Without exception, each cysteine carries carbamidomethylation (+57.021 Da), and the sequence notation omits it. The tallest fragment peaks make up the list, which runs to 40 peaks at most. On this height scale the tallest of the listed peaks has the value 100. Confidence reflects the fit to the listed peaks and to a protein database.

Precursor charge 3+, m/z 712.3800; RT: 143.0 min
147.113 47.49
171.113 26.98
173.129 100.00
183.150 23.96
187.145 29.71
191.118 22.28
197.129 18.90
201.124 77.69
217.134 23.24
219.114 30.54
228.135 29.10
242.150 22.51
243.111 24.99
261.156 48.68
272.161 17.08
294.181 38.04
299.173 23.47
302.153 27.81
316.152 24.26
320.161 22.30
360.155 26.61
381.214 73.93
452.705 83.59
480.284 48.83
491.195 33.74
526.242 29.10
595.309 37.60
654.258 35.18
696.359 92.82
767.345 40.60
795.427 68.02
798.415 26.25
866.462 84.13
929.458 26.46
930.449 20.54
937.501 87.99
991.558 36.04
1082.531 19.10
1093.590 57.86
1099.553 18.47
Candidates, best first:
* SLANGLQNMLGVAAVTDVSFK 0.99
Modified residues: none | Theoretical neutral mass: 2134.1092 Da | Precursor mass error: +4.2 ppm | Explained intensity: 68% | Source protein: Large ribosomal subunit protein uL10 (rplp-0, Q93572) | Protein positions: 240-260 | Organism: Caenorhabditis elegans | Measured neutral mass: 2134.118 Da
Ions assigned: 147.113 -> y1, 171.113 -> int GL, 173.129 -> a2, 201.124 -> b2, 228.135 -> int GVA, 242.150 -> int LQ, 243.111 -> int QN, 272.161 -> b3, 294.181 -> y2, 299.173 -> int LAN, 302.153 -> int MLG, 316.152 -> int VTD, 381.214 -> y3, 480.284 -> y4, 595.309 -> y5, 696.359 -> y6, 795.427 -> y7, 798.415 -> b8, 866.462 -> y8, 929.458 -> b9, 937.501 -> y9, 1082.531 -> b11-17, 1093.590 -> y11, 1099.553 -> b11

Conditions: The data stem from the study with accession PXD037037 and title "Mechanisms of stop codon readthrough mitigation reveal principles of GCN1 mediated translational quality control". Species in the dataset: Caenorhabditis elegans and Homo sapiens. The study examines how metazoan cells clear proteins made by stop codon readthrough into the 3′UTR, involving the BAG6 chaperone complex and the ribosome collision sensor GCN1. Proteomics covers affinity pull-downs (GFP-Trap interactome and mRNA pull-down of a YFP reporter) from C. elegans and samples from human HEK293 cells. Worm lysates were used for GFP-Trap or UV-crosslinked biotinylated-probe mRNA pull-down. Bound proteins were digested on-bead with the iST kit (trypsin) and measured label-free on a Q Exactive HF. Digested with trypsin. Fragmentation: HCD; instrument: Q Exactive HF.